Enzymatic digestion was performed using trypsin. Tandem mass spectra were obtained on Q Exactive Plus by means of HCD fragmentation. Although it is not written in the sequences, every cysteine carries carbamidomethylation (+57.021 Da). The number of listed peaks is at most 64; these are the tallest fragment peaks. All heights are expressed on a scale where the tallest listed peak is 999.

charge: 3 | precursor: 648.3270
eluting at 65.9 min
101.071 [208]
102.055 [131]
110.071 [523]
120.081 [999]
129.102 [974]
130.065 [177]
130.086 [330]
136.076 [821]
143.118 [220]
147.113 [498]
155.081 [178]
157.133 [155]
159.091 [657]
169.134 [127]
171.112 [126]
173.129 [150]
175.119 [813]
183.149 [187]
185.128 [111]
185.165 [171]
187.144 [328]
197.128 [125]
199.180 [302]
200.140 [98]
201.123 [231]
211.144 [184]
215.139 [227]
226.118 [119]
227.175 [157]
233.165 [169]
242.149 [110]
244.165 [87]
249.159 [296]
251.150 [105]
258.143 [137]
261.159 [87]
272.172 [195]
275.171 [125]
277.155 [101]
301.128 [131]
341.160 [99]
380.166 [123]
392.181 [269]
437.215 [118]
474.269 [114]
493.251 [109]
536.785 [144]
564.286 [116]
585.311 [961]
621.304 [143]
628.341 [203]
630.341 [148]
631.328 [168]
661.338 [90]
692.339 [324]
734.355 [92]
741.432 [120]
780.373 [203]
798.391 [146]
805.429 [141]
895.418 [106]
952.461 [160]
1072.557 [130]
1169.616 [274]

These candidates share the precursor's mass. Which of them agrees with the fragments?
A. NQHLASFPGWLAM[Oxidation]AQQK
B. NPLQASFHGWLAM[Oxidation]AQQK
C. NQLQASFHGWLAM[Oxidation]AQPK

Answer: A
Number of matched b and y ions: 11 for A, 7 for B and 3 for C.

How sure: 99%
Assigned peaks: y1 = 147.11, y2 = 275.17, y4 = 474.27, y5 = 621.30, y6 = 692.34, y7 = 805.43, b3 = 380.17, b4 = 493.25, b5 = 564.29, b7 = 798.39, b9 = 952.46, y1-H2O = 129.10, y1-NH3 = 130.09, y2-NH3 = 258.14, y6-CH4SO = 628.34, b7-H2O = 780.37, int. PGW = 341.16, Q immonium = 101.07, H immonium = 110.07, F immonium = 120.08, W immonium = 159.09